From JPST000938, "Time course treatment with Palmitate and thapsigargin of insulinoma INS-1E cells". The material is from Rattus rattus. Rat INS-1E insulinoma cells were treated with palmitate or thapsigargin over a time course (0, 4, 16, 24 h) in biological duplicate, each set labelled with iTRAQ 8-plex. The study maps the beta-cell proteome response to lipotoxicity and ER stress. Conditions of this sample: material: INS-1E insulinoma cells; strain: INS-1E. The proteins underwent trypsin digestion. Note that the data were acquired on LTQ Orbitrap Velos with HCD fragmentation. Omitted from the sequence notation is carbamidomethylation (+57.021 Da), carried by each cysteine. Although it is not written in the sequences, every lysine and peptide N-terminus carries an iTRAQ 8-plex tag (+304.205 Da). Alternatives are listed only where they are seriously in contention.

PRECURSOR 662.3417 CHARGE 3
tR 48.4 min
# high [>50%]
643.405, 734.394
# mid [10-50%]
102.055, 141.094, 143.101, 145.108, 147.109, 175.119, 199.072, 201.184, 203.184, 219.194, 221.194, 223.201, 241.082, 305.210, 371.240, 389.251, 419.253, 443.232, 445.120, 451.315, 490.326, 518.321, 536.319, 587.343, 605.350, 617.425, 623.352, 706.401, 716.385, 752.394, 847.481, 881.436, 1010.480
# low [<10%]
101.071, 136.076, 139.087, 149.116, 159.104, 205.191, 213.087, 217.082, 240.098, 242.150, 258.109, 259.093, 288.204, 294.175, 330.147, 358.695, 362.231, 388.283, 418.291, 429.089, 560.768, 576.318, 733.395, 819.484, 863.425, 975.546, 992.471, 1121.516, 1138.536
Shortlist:
* GGVSELQEEESFTLR, probability 99%
Theoretical neutral mass: 1984.0056 Da; Precursor mass error: -1.2 ppm; Explained intensity: 60%; Cleavages seen: 14 of 14; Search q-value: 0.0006; Neutral mass: 1984.003 Da; Residues the ladder does not order: none
Assigned peaks:
b5: 734.394
b3: 518.321
y5: 623.352
y1: 175.119
y6: 752.394
y7: 881.436
b4: 605.350
b2: 419.253
y8: 1010.480
b4-H2O: 587.343
tag ion: 305.210
b6: 847.481
Imm-E: 102.055
int EE-H2O: 241.082
b5-H2O: 716.385
a3: 490.326
y3: 389.251
a5: 706.401
y4: 536.319
int SE-H2O: 199.072
y3-H2O: 371.240
b1: 362.231
b7: 975.546
y8-H2O: 992.471
int SE: 217.082
y2: 288.204
y9-NH3: 1121.516
Imm-Q: 101.071
int LQ: 242.150
y7-H2O: 863.425
y9: 1138.536
int QE: 258.109
int EE: 259.093
y9-H2O^2: 560.768
a6: 819.484
int QE-H2O: 240.098